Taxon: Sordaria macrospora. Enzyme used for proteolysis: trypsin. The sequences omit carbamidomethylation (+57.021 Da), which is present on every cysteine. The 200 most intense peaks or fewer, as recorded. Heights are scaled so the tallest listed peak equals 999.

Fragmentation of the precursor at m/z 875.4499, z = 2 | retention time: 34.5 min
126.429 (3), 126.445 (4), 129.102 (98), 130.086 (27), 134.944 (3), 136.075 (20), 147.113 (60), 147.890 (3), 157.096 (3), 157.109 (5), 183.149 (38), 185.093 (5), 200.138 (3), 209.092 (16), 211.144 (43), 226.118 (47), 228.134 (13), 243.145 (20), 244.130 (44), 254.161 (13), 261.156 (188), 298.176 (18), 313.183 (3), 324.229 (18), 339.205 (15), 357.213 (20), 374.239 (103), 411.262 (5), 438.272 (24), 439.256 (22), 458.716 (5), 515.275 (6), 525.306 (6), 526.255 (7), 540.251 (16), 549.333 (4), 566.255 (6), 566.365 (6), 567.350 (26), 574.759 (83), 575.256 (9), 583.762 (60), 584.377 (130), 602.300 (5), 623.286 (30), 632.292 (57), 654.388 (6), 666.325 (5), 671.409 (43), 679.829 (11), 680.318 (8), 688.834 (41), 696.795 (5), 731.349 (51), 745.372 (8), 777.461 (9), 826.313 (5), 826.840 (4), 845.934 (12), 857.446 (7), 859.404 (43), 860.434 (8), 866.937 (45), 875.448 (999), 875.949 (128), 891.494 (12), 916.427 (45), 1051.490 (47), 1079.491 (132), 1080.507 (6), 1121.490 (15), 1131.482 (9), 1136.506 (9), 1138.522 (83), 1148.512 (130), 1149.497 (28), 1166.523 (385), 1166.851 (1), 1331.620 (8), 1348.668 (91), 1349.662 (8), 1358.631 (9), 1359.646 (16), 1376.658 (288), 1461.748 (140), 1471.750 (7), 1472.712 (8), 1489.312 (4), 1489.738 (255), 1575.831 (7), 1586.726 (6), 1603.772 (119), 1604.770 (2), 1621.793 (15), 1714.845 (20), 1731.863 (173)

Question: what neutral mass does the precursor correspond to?
1748.885 Da, where the mass equals 2 times (m/z − 1.00728).

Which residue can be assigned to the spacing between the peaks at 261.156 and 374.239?
Taking the difference yields 113.083, in agreement with leucine or isoleucine (L/I), residue mass 113.084.

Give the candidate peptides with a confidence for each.
RPFNSEQGYSPLLNK (confident)

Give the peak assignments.
- 129.102: y1-H2O+
- 130.086: y1-NH3+
- 136.075: immonium Y
- 147.113: y1+
- 157.096: int(SP-CO)
- 183.149: int(PL-CO)
- 185.093: int(SP)
- 200.138: int(LN-CO)
- 211.144: int(PL)
- 228.134: int(LN)
- 243.145: y2-H2O+
- 244.130: y2-NH3+
- 254.161: b2+
- 261.156: y2+
- 298.176: int(SPL)
- 324.229: int(PLL)
- 357.213: y3-NH3+
- 374.239: y3+
- 411.262: int(SPLL)
- 438.272: int(PLLN)
- 458.716: b8++
- 515.275: b4+
- 540.251: b9++
- 567.350: y5-NH3+
- 574.759: b10-H2O++
- 575.256: b10-H2O++ isotope
- 583.762: b10++
- 584.377: y5+
- 602.300: b5+
- 623.286: b11-H2O++
- 632.292: b11++
- 654.388: y6-NH3+
- 671.409: y6+
- 679.829: b12-H2O++
- 680.318: b12-NH3++
- 688.834: b12++
- 731.349: b6+
- 745.372: b13++
- 859.404: b7+
- 866.937: prec-NH3++
- 875.448: prec++
- 875.949: prec++ isotope
- 891.494: y8+
- 916.427: b8+
- 1051.490: a9+
- 1079.491: b9+
- 1138.522: a10+
- 1148.512: b10-H2O+
- 1149.497: b10-NH3+
- 1166.523: b10+
- 1348.668: a12+
- 1349.662: a12+ isotope
- 1376.658: b12+
- 1461.748: a13+
- 1472.712: b13-NH3+
- 1489.738: b13+
- 1603.772: b14+
- 1604.770: b14+ isotope

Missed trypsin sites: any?
Missed sites: 0.

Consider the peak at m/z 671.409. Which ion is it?
The signal at m/z 671.409 corresponds to y6+, namely the last 6 residues (SPLLNK), charge 1+.

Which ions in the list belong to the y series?
y1, y2, y3, y5, y6 and y8.

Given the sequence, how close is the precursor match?
Theoretical m/z 875.4496; mass error +0.4 ppm.